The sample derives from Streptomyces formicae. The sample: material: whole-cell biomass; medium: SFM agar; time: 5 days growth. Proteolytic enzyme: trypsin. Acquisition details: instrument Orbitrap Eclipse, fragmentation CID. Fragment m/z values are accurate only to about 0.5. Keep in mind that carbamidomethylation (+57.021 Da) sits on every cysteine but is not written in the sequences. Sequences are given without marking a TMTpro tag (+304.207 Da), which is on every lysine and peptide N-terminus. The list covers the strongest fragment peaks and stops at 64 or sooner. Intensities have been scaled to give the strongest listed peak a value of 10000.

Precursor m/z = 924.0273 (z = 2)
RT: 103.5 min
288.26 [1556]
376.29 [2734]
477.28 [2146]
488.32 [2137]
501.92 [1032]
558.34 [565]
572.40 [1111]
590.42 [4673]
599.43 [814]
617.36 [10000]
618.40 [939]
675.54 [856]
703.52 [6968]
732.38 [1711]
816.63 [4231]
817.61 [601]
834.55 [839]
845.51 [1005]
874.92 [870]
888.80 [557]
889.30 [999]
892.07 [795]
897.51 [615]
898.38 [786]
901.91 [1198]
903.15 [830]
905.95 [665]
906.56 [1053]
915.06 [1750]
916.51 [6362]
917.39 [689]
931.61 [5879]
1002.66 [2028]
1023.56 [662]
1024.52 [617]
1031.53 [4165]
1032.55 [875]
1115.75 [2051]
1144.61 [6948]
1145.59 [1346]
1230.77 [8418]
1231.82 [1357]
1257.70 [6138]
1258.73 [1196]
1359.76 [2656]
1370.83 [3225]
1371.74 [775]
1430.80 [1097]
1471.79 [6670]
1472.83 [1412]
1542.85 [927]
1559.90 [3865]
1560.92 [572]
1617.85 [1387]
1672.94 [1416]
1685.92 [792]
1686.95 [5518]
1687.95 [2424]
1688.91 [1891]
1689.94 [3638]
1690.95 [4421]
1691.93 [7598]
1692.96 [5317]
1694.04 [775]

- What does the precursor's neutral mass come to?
  It comes to 1846.040 Da, via (m/z − 1.00728) × 2.

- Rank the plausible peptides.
  ATLIIDALDEAEIR
Posterior probability: 99%

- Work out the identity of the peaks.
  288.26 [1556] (y2)
376.29 [2734] (b1)
477.28 [2146] (b2)
488.32 [2137] (y4)
501.92 [1032] (?)
558.34 [565] (?)
572.40 [1111] (b3-H2O)
590.42 [4673] (b3)
599.43 [814] (y5-H2O)
617.36 [10000] (y5)
618.40 [939] (y5 13C)
675.54 [856] (a4)
703.52 [6968] (b4)
732.38 [1711] (y6)
816.63 [4231] (b5)
817.61 [601] (b5 13C)
834.55 [839] (?)
845.51 [1005] (y7)
874.92 [870] (?)
888.80 [557] (?)
889.30 [999] (?)
892.07 [795] (?)
897.51 [615] (?)
898.38 [786] (y8-H2O)
901.91 [1198] (?)
903.15 [830] (?)
905.95 [665] (?)
906.56 [1053] (?)
915.06 [1750] (p-H2O²⁺)
916.51 [6362] (y8)
917.39 [689] (y8 13C)
931.61 [5879] (b6)
1002.66 [2028] (b7)
1023.56 [662] (?)
1024.52 [617] (?)
1031.53 [4165] (y9)
1032.55 [875] (y9 13C)
1115.75 [2051] (b8)
1144.61 [6948] (y10)
1145.59 [1346] (y10 13C)
1230.77 [8418] (b9)
1231.82 [1357] (b9 13C)
1257.70 [6138] (y11)
1258.73 [1196] (y11 13C)
1359.76 [2656] (b10)
1370.83 [3225] (y12)
1371.74 [775] (y12 13C)
1430.80 [1097] (b11)
1471.79 [6670] (y13)
1472.83 [1412] (y13 13C)
1542.85 [927] (?)
1559.90 [3865] (b12)
1560.92 [572] (b12 13C)
1617.85 [1387] (?)
1672.94 [1416] (b13)
1685.92 [792] (?)
1686.95 [5518] (?)
1687.95 [2424] (?)
1688.91 [1891] (?)
1689.94 [3638] (?)
1690.95 [4421] (?)
1691.93 [7598] (?)
1692.96 [5317] (?)
1694.04 [775] (?)

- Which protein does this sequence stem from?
  Uncharacterized protein (KY5_4213, A0A291QBZ8), residues 118 to 131.

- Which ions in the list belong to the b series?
  b1, b2, b3, b4, b5, b6, b7, b8, b9, b10, b11, b12 and b13.

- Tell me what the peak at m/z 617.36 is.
  Ion: y5. m/z: 617.36. Corresponds to the last 5 residues (EAEIR), charge 1+.

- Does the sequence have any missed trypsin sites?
  No.